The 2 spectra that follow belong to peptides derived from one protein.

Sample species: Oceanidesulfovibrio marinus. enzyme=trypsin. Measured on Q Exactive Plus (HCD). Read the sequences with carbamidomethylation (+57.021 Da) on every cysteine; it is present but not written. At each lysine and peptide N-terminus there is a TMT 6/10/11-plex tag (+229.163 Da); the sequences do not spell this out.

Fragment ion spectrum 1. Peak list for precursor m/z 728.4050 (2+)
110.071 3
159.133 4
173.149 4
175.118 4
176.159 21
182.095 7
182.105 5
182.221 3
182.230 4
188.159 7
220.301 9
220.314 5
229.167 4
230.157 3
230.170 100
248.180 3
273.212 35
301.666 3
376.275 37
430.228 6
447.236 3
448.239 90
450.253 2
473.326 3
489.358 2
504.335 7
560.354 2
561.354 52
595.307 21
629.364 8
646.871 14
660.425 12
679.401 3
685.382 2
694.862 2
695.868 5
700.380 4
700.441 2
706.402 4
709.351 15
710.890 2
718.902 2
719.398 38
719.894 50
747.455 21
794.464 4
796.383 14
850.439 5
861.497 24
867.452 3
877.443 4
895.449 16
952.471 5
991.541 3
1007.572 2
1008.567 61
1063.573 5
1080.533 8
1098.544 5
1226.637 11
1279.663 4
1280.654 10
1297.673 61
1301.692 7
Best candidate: W(diox)FNSVGQK
Reliability: 90%
Marked peaks: 230.170 = cleaved tag | 376.275 = y1 | 448.239 = b1 | 504.335 = y2 | 561.354 = y3 | 595.307 = b2 | 660.425 = y4 | 709.351 = b3 | 719.398 = precursor-18(2+) | 719.894 = precursor-17(2+) | 747.455 = y5 | 796.383 = b4 | 861.497 = y6 | 867.452 = a5 | 877.443 = b5-18 | 895.449 = b5 | 952.471 = b6 | 991.541 = y7-17 | 1008.567 = y7 | 1080.533 = b7

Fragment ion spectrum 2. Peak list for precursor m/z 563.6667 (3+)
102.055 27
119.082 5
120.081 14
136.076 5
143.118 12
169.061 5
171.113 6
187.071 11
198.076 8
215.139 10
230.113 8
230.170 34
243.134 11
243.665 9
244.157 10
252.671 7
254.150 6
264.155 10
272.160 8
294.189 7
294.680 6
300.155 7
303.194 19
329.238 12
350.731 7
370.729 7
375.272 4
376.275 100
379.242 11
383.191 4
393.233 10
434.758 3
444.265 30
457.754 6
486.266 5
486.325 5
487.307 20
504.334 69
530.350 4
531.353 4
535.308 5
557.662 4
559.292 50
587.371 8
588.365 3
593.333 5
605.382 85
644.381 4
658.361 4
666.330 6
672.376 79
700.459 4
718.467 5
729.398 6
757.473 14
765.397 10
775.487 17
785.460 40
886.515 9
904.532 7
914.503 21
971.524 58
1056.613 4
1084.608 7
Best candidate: VN(deam)DILEGLTQK
Reliability: 99%
Marked peaks: 102.055 = imm E | 143.118 = int GL-28 | 169.061 = int EG-18 | 171.113 = int GL | 187.071 = int EG | 215.139 = int LT | 230.113 = int TQ | 230.170 = cleaved tag | 243.134 = int LE | 244.157 = y2-17(2+) | 252.671 = y2(2+) | 254.150 = int GLT-18 | 272.160 = int GLT | 294.189 = y3-18(2+) | 294.680 = y3-17(2+) | 300.155 = int LEG | 303.194 = y3(2+) | 329.238 = b1 | 350.731 = y4-18(2+) | 376.275 = y1 | 379.242 = y5-18(2+) | 444.265 = b2 | 486.325 = y2-18 | 487.307 = y2-17 | 504.334 = y2 | 557.662 = precursor-18(3+) | 559.292 = b3 | 587.371 = y3-18 | 605.382 = y3 | 644.381 = a4 | 672.376 = b4 | 700.459 = y4-18 | 718.467 = y4 | 757.473 = y5-18 | 775.487 = y5 | 785.460 = b5 | 886.515 = y6-18 | 904.532 = y6 | 914.503 = b6 | 971.524 = b7 | 1056.613 = a8 | 1084.608 = b8

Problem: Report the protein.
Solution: Alcohol dehydrogenase (DQK91_04400, A0A6P1ZLB7).

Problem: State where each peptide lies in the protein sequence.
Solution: VNDILEGLTQK (33-43), WFNSVGQK (344-351).

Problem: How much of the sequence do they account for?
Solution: 5%, that is 19 of 400 residues.